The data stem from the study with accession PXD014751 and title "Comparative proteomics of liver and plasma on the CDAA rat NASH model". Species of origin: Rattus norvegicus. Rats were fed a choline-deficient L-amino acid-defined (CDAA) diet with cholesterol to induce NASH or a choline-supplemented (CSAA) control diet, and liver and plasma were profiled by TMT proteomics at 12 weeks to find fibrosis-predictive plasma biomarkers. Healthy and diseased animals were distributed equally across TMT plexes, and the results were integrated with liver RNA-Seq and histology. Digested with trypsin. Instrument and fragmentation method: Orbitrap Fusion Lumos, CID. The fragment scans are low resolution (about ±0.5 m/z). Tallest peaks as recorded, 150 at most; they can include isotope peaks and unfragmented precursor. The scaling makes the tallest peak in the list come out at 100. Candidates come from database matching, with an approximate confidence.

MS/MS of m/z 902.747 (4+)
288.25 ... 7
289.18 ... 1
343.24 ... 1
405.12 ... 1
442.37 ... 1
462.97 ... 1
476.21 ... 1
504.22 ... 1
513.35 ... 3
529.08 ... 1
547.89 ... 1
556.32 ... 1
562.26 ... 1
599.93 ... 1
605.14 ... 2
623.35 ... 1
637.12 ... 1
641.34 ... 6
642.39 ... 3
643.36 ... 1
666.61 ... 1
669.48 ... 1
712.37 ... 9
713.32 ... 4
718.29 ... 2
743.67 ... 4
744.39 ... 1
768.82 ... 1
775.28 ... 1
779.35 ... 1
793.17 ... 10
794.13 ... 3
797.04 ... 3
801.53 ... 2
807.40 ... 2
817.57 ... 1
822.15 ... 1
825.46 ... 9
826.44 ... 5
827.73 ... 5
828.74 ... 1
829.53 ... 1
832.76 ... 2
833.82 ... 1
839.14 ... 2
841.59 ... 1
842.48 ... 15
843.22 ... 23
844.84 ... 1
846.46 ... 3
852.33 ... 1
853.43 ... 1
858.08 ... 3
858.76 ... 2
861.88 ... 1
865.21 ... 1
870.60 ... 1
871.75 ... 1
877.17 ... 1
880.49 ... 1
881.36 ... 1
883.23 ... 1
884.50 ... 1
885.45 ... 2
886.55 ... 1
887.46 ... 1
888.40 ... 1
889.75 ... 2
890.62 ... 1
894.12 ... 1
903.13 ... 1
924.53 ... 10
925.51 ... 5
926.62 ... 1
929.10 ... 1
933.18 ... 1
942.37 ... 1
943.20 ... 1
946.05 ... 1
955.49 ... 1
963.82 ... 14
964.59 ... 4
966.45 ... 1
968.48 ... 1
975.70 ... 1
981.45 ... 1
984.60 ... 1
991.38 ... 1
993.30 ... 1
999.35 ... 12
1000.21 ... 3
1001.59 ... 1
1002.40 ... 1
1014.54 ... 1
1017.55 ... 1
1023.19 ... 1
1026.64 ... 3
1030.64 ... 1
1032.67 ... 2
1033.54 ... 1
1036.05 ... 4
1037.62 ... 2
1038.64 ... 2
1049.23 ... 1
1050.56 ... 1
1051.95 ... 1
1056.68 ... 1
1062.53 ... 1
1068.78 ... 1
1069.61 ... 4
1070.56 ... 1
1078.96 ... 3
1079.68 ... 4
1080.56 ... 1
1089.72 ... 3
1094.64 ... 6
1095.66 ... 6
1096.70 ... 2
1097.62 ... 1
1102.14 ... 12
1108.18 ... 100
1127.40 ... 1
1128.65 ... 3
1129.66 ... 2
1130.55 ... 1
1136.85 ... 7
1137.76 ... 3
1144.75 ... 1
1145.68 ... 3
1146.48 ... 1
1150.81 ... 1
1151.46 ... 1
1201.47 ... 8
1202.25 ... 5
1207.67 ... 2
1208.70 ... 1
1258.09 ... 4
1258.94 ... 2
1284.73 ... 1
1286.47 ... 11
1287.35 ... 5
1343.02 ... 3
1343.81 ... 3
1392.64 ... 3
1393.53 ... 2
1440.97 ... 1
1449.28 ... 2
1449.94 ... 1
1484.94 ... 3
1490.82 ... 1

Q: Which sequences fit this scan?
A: [TMT6plex]-IVAPSGSTADK[TMT6plex]VVIEAC[Carbamidomethyl]DELGIVLAHTDLR
Estimated probability: 99%

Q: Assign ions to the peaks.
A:
288.25 y2
641.34 y5
712.37 y6
825.46 y7
924.53 y8
1037.62 y9
1094.64 y10
513.35 b3
1128.65 b10
743.67 b11^2+
793.17 b12^2+
963.82 b15^2+
999.35 b16^2+
1136.85 b18^2+
1286.47 b21^2+
642.39 y5 isotope
713.32 y6 isotope
826.44 y7 isotope
925.51 y8 isotope
1129.66 b10 isotope

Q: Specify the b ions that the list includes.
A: b3, b10, b11, b12, b15, b16, b18 and b21.

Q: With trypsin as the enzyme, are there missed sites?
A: 1, namely after K11.

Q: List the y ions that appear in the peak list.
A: y2, y5, y6, y7, y8, y9 and y10.

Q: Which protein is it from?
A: Bifunctional purine biosynthesis protein ATIC (Atic, O35567), residues 559 to 588.